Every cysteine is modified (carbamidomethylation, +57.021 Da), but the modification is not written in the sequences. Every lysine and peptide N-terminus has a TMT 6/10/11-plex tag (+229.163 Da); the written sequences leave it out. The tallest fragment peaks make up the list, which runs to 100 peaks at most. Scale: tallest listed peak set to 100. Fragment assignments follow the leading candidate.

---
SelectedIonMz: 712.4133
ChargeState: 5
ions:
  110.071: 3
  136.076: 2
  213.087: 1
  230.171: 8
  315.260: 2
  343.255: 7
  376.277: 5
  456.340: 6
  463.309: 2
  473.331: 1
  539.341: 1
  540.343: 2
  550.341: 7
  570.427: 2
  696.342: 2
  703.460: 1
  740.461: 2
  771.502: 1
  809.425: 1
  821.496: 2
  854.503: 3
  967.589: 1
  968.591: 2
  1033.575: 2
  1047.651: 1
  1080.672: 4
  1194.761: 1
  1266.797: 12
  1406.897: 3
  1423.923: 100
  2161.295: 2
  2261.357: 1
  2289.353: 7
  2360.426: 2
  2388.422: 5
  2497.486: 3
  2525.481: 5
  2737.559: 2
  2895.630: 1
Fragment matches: 376.277 is y1; 463.309 is y2; 550.341 is y3; 821.496 is y6; 1033.575 is y8; 696.342 is b4; 809.425 is b5; 2161.295 is b12; 2289.353 is b13; 2388.422 is b14; 2525.481 is b15; 2737.559 is b17; 2895.630 is b19; 2261.357 is a13; 2360.426 is a14; 2497.486 is a15; 110.071 is imm. H; 136.076 is imm. Y; 230.171 is tag ion
ID: ESYSIYVYKVLKQVHPDTGISSK
Estimated confidence: very strong
Competing matches: -
Mods: only the fixed ones | Theoretical neutral mass: 3557.0316 Da | Share of listed intensity explained: 29% | Cleavages seen: 11 of 22 | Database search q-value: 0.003 | Precursor neutral mass: 3557.030 Da

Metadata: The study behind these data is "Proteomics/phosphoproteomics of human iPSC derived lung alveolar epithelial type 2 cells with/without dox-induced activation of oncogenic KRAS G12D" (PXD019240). In terms of species, the sample is from Homo sapiens. Sample conditions: strain: iPSC line with NKX2-1 GFP and SFTPC tdTomato reporters; material: iPSC-derived alveolar epithelial type 2 cells; genotype: doxycycline-inducible KRAS G12D in AAVS1; extract: whole proteome; tmt mix: doxycycline vs vehicle. The protease here was trypsin. Spectra from Q Exactive HF-X. Peaks come from MaxQuant's processed lists, in which most multiply charged fragments are given as 1+.